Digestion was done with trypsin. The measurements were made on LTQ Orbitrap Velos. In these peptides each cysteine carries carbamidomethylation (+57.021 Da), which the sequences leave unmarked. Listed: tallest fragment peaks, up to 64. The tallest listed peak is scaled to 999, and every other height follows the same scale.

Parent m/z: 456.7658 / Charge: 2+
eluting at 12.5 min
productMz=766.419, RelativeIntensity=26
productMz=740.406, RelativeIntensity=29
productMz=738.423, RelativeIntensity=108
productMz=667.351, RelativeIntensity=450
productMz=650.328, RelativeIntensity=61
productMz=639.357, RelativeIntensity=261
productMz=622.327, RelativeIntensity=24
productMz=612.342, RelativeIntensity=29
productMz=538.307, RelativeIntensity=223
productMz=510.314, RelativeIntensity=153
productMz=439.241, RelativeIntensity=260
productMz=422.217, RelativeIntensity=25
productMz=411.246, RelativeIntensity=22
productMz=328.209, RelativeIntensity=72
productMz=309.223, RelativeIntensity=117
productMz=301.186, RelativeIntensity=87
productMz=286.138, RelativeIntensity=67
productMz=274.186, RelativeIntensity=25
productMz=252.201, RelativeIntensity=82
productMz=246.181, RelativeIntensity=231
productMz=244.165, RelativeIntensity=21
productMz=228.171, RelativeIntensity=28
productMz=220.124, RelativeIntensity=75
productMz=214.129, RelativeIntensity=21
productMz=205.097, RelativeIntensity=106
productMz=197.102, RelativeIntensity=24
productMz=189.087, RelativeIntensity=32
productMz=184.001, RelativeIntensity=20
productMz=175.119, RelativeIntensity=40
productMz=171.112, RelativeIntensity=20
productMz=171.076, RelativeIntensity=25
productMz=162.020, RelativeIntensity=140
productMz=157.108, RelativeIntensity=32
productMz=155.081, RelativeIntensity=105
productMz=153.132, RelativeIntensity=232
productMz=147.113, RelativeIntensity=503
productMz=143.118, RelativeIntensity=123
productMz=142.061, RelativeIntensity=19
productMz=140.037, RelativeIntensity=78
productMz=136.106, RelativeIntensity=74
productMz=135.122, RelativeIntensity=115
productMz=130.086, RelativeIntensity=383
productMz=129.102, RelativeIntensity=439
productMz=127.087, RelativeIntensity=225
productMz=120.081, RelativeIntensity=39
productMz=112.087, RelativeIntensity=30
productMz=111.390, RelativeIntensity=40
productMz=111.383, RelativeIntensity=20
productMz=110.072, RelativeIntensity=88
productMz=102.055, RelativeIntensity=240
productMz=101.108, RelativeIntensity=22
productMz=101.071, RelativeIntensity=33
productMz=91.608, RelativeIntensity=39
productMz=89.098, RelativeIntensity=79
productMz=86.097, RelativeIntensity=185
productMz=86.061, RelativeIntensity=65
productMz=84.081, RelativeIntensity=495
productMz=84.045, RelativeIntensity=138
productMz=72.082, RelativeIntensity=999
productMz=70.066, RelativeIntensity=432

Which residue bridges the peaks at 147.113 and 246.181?
The step is 99.068; valine (V) has residue mass 99.068 and matches it.

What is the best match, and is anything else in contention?
RGPQVEVK
Confidence: very strong, 98%

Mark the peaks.
70.066 [imm. P] | 72.082 [imm. V] | 84.045 [imm. E-H2O] | 84.081 [imm. K-NH3] | 101.071 [imm. Q] | 101.108 [imm. K] | 102.055 [imm. E] | 112.087 [imm. R-NH3] | 127.087 [int GP-CO] | 129.102 [y1-H2O] | 130.086 [y1-NH3] | 147.113 [y1] | 155.081 [int GP] | 197.102 [b2-NH3] | 214.129 [b2] | 220.124 [b4 2+] | 228.171 [y2-H2O] | 246.181 [y2] | 411.246 [a4] | 422.217 [b4-NH3] | 439.241 [b4] | 510.314 [a5] | 538.307 [b5] | 639.357 [a6] | 650.328 [b6-NH3] | 667.351 [b6] | 738.423 [a7] | 766.419 [b7]

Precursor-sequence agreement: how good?
The theoretical value, m/z 456.7667, yields a relative error of -2.0 ppm.

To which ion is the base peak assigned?
The peak at m/z 72.082 is imm. V: the immonium ion of valine.

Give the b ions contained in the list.
b2, b4, b5, b6 and b7.

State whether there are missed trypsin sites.
After R1; 1 in total.